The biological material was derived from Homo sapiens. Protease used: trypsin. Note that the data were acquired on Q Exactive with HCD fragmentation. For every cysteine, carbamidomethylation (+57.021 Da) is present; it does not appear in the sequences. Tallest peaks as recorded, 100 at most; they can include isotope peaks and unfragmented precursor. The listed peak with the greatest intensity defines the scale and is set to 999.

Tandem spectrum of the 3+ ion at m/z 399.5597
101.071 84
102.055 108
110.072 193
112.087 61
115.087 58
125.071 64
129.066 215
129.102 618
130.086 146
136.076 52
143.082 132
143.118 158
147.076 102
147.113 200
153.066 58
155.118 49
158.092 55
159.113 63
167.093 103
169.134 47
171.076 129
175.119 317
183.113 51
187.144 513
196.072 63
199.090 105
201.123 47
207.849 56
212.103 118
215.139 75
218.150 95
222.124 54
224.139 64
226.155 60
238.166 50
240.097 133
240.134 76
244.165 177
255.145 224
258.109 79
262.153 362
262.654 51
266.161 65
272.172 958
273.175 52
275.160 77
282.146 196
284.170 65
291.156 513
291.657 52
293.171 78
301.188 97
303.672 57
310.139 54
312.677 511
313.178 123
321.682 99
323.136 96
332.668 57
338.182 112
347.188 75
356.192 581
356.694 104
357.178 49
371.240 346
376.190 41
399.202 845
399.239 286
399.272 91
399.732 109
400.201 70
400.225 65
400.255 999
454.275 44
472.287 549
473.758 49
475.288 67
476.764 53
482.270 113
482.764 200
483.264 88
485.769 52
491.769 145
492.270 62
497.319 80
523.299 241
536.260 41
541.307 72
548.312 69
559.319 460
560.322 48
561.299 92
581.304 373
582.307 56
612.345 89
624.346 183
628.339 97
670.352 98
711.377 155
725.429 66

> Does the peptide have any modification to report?
The answer is no.

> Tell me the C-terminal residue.
K (lysine).

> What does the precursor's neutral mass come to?
Neutral mass = 3 × (m/z − 1.00728) = 1195.657 Da.

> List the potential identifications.
TIEQIHKEAK 99%

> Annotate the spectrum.
101.071 (immonium Q) | 102.055 (immonium E) | 110.072 (immonium H) | 129.102 (y1-H2O) | 130.086 (y1-NH3) | 147.113 (y1) | 187.144 (a2) | 201.123 (y2-NH3) | 215.139 (b2) | 218.150 (y2) | 347.188 (y3) | 475.288 (y4) | 482.764 (y8-H2O^2) | 483.264 (y8-H2O^2 M+1) | 491.769 (y8^2) | 492.270 (y8^2 M+1) | 548.312 (y9^2) | 612.345 (y5) | 725.429 (y6)

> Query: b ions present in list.
b2.

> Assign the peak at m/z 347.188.
Peak m/z 347.188 -> y3: the last 3 residues (EAK), charge 1+.